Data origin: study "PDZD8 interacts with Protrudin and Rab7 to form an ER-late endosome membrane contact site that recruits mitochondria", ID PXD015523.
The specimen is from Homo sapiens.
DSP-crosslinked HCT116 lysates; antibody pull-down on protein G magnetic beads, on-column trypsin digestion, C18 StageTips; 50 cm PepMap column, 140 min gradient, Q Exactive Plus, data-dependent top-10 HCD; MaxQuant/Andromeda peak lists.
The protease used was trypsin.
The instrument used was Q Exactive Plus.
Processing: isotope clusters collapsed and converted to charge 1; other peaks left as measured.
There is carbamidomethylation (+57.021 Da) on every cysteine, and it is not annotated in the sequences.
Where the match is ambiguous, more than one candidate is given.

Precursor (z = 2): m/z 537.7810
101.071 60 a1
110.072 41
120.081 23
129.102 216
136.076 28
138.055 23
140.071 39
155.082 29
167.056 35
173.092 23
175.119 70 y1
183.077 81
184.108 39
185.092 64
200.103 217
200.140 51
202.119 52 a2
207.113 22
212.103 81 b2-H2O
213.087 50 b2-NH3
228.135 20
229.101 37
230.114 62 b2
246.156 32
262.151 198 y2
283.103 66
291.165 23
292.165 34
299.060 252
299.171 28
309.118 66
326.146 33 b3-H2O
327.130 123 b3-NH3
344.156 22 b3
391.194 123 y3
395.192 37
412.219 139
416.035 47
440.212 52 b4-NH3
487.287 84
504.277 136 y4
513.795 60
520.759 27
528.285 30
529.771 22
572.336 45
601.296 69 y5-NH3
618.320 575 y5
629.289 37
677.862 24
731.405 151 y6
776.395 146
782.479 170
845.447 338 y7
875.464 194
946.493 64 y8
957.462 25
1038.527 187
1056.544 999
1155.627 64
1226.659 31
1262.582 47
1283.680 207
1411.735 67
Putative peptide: QTNINLESR [0.99]
Elemental formula: C43H75N15O17 | Theoretical neutral mass: 1073.5465 Da | Explained intensity: 35% | Bonds covered: 8 of 8 | From protein: Coiled-coil domain-containing protein 186 (CCDC186, Q7Z3E2) | Species: Homo sapiens | Neutral mass: 1073.547 Da